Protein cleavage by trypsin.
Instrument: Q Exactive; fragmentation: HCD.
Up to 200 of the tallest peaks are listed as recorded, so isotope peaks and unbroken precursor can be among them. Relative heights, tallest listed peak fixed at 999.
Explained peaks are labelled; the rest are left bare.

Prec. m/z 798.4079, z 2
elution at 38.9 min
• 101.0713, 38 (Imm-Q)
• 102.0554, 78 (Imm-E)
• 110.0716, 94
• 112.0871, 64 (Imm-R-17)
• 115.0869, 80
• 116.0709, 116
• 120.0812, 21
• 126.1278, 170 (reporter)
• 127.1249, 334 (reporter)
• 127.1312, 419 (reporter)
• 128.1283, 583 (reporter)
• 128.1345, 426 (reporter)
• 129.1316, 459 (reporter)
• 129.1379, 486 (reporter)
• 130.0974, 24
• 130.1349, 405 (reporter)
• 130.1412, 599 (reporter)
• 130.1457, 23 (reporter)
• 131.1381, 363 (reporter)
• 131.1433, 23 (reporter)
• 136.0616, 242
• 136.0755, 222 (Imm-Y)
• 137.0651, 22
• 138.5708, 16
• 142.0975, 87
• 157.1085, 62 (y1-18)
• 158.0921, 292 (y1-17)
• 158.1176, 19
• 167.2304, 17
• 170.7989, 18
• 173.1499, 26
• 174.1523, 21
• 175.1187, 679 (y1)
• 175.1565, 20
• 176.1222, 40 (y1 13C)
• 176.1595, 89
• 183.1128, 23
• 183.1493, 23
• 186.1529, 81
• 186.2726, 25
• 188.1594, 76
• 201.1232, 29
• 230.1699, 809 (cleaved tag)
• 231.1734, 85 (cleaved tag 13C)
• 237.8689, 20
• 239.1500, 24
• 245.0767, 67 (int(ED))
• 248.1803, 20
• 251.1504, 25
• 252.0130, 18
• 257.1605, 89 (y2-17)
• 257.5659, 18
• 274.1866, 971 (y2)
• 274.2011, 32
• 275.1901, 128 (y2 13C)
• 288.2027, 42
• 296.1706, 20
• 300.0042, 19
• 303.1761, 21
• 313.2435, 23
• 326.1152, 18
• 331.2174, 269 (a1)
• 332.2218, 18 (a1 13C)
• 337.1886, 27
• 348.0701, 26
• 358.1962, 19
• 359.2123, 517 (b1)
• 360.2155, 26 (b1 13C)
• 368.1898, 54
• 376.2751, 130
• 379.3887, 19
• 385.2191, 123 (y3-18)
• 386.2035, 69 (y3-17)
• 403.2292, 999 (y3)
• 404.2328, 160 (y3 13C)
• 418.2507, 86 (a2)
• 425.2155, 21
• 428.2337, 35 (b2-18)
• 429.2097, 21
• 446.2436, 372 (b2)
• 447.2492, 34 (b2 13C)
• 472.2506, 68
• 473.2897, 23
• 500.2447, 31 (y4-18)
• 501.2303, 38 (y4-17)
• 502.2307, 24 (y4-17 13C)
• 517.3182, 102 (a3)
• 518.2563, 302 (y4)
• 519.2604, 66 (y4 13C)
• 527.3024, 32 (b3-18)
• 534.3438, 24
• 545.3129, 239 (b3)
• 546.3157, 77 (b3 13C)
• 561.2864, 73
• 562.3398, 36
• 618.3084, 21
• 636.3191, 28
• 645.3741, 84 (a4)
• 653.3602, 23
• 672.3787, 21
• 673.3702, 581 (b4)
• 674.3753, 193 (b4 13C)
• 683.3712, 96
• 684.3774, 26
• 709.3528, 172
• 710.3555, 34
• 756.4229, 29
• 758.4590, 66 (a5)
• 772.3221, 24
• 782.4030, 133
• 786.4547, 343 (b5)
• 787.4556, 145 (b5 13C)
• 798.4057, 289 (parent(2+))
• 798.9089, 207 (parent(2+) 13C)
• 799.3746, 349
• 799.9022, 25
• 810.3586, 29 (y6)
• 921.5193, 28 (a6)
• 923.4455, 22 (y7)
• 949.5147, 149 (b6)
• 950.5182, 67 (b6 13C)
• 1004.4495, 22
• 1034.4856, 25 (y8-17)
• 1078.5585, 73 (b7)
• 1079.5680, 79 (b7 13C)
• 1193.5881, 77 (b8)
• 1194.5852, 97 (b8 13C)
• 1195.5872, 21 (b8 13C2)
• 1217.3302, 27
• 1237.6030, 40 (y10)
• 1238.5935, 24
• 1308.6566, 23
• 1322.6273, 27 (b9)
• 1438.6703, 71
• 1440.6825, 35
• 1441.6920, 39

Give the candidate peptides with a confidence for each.
(+229.16)-ESVQLYEDEVR (confident)

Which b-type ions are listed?
b1, b2, b3, b4, b5, b6, b7, b8 and b9.

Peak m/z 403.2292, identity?
At m/z 403.2292 the ion is y3, which denotes the last 3 residues (EVR), charge 1+.

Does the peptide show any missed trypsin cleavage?
Count: 0.